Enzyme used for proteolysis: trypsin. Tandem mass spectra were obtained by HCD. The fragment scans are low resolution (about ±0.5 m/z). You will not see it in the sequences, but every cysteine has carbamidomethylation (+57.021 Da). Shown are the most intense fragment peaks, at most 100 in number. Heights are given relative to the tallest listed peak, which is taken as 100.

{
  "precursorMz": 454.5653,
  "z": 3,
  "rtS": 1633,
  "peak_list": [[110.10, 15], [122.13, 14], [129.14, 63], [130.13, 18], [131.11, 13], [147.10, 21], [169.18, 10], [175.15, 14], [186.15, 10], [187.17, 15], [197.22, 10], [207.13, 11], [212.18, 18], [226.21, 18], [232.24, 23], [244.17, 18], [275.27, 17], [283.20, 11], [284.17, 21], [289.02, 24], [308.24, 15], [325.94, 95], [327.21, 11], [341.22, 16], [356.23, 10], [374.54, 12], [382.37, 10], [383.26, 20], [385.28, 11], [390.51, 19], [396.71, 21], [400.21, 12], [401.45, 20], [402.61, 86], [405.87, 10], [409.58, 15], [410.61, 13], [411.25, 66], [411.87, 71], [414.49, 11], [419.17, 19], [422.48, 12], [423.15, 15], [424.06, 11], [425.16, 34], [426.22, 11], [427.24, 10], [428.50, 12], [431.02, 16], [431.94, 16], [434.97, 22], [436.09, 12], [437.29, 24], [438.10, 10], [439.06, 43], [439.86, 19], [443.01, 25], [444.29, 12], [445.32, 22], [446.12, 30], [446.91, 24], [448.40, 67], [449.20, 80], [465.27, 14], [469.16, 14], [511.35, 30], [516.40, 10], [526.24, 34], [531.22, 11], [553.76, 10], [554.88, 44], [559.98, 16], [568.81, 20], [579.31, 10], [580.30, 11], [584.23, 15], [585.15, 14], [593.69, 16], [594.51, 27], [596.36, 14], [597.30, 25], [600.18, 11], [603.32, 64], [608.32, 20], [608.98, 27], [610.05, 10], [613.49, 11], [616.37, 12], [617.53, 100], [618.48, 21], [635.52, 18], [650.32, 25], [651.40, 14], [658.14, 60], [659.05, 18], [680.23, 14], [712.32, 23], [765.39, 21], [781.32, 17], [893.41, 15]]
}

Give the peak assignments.
y1 (147.10) | y2 (275.27) | y3 (465.27) | y5 (650.32) | y5 2+ (325.94) | y6 (765.39) | y6 2+ (383.26) | y8 (893.41) | y10 2+ (568.81) | y11 2+ (617.53) | y11 3+ (411.87) | b2 (226.21) | b4 (469.16) | b5 (526.24) | b6 (597.30) | b7 (712.32) | b8 2+ (385.28) | b9 2+ (449.20) | y1-H2O (129.14) | b11 2+ or y11-H2O 2+ (608.32)

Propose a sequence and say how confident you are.
KPNEGADGQW(kyn)KK [90%]

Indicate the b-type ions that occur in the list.
b2, b4, b5, b6, b7, b8 and b9.

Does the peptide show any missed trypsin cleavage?
Yes, 1: after K11.

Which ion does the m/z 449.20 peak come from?
m/z 449.20 = b9 2+; the first 9 residues (KPNEGADGQ), charge 2+.

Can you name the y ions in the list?
y1, y2, y3, y5, y6, y8, y10 and y11.